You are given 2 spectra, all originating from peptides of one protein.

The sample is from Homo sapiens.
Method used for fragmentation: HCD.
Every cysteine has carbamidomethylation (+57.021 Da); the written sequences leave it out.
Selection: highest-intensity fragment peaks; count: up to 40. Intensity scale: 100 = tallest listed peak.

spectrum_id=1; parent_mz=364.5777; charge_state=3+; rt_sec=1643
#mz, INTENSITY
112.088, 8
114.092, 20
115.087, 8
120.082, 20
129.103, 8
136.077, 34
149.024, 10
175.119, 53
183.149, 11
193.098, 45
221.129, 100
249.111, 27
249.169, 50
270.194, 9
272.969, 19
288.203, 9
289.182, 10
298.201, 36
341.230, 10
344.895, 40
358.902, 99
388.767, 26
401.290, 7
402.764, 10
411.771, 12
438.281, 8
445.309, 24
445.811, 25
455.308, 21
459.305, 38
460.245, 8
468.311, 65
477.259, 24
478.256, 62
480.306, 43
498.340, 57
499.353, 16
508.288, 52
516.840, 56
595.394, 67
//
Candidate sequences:
- RLARPPLLR: secure
Fragment assignments:
112.088 imm(R-NH3)
175.119 y1
249.169 b4 2+
270.194 b2
288.203 y2
289.182 b5-NH3 2+
298.201 y5 2+
341.230 b3
358.902 precursor-NH3 3+
401.290 y3
402.764 b7 2+
411.771 y7 2+
438.281 int LARP
459.305 b8 2+
468.311 y8 2+
480.306 b4-NH3
498.340 y4
595.394 y5

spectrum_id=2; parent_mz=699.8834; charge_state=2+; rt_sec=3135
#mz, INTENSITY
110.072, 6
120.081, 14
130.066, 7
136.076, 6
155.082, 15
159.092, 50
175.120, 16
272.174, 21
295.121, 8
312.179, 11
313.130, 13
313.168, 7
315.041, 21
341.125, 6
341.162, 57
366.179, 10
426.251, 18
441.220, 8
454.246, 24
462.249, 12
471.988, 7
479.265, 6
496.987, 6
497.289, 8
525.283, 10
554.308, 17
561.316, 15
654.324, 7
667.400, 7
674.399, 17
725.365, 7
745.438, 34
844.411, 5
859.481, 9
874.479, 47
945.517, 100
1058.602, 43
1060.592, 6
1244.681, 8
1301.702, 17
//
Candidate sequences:
- PGWLAEAIVTWR: secure
Fragment assignments:
155.082 b2
159.092 imm(W)
175.120 y1
313.168 a3
341.162 b3
426.251 a4
454.246 b4
462.249 y3
497.289 a5
525.283 b5
561.316 y4
654.324 b6
674.399 y5
725.365 b7
745.438 y6
874.479 y7
945.517 y8
1058.602 y9
1244.681 y10
1301.702 y11

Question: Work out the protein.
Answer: Decapping and exoribonuclease protein (DXO, O77932).

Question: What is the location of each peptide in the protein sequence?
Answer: PGWLAEAIVTWR (121-132), RLARPPLLR (174-182).

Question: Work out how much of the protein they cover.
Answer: Coverage 5% (21/396 residues).